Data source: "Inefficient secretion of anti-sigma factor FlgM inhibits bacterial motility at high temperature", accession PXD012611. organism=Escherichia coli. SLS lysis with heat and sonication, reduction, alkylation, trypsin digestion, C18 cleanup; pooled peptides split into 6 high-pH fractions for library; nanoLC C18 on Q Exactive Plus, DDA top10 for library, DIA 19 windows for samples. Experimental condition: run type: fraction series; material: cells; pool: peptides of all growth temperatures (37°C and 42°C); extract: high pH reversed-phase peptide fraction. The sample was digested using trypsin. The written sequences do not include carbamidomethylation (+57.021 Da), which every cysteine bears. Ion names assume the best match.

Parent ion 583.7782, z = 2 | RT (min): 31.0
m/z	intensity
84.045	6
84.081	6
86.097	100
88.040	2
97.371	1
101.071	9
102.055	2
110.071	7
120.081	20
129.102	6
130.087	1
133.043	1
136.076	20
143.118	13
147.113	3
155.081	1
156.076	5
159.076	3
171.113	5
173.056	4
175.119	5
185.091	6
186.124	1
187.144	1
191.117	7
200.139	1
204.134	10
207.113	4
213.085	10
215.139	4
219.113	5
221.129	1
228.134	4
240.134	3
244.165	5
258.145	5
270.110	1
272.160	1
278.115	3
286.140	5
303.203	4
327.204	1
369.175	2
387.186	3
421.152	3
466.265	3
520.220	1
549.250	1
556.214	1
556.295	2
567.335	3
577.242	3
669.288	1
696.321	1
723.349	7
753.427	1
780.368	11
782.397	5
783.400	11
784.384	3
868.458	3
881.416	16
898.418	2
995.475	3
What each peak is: y1 +K 147.113 | y2 +G 204.134 | y3 +V 303.203 | y4 +Y 466.265 | y6 +PC 723.349 | y7 +G 780.368 | y8 +T 881.416 | b2 +N[Deamidated]G 173.056 | b3 +I 286.140 | b4 +T 387.186 | y1-H2O 129.102 | y1-NH3 130.087 | y2-H2O 186.124 | b4-H2O 369.175 | a1 88.040 | a3 258.145 | internal GI-CO 143.118 | internal GP 155.081 | internal TG 159.076 | internal GI 171.113 | internal IT-CO 187.144 | internal IT 215.139 | internal GIT 272.160 | internal PCY 421.152 | internal PCYV 520.220 | internal PCYVG 577.242 | K-NH3 immonium 84.081 | L/I immonium 86.097 | C(cam) immonium 133.043 | Y immonium 136.076
Proposed peptides:
  N[Deamidated]GITGPCYVGK (prob. 98%)
PTMs: deamidation on N1; Cleavages seen: 8 of 10; Stretches of unproven order: N1-G2, P6-C7